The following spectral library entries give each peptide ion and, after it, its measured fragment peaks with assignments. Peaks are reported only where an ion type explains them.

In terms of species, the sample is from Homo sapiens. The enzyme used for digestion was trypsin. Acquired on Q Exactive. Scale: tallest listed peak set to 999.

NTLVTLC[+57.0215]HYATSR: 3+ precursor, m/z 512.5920
175.12	829	y1
188.10	667	a2
198.09	496	b2-H2O
216.10	886	b2
311.17	333	b3-H2O
329.18	233	b3
363.20	186	y3
367.68	387	y6++
434.24	623	y4
447.70	589	y7++
504.24	248	y8++
554.76	924	y9++
597.30	999	y5
604.30	736	y10++
660.84	215	y11++
734.36	739	y6
894.38	943	y7
1007.47	356	y8
1108.51	406	y9
Chance of being right: 99%

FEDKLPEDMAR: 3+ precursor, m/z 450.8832
158.09	39	y1-NH3
175.12	211	y1
246.15	56	y2
249.12	249	a2
277.12	68	b2
340.19	44	internal LPE
342.13	47	internal PED
355.16	55	internal EDK-H2O
357.21	108	internal DKL
359.66	135	y6++
373.17	35	internal EDK
377.19	203	y3
486.25	112	internal EDKL
492.22	216	y4
593.29	39	y10-H2O++
603.25	38	y5-H2O
621.27	137	y5
633.32	41	b5
700.31	42	y6-H2O
718.32	999	y6
831.40	168	y7
Chance of being right: 99%

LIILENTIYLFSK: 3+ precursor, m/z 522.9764
147.11	113	y1
187.14	75	internal TI-CO
199.18	974	a2
215.14	105	internal TI
216.13	91	y2-H2O
227.17	572	b2
234.14	371	y2
235.11	46	internal FS
243.13	80	internal LE
249.16	230	internal IY-CO
277.15	285	internal IY
329.18	45	y5++
340.26	273	b3
356.22	95	internal ILE
357.18	50	internal LEN
363.20	51	y3-H2O
381.21	476	y3
390.24	72	internal IYL
494.30	248	y4
605.33	44	y10-H2O++
657.36	999	y5
770.44	119	y6
967.53	55	y8-H2O
Chance of being right: 99%

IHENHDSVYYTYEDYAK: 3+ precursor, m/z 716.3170
147.11	193	y1
218.15	168	y2
251.15	392	b2
316.15	82	b5++
373.66	555	b6++
380.19	95	b3
381.21	298	y3
417.18	999	b7++
457.71	290	b8-H2O++
466.71	315	b8++
496.24	268	y4
509.19	112	internal TYED
548.24	147	b9++
548.75	147	b9++ isotope
625.28	373	y5
746.32	149	b6
788.34	576	y6
815.34	194	b7-H2O
833.35	197	b7
889.39	882	y7
904.43	83	a8
932.42	325	b8
1034.44	79	y8-H2O
1052.45	662	y8
1095.48	263	b9
1215.52	438	y9
Chance of being right: 99%

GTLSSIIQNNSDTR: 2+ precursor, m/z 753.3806
159.08	99	b2
175.12	249	y1
254.15	285	b3-H2O
272.16	67	b3
276.17	502	y2
341.18	115	b4-H2O
359.19	110	b4
428.21	112	b5-H2O
541.30	155	b6-H2O
592.27	123	y5
706.31	394	y6
744.87	98	parent-NH3++
817.34	156	y7-NH3
834.36	643	y7
930.42	77	y8-NH3
947.45	999	y8
1060.53	336	y9
1147.56	372	y10
1234.60	342	y11
Chance of being right: 99%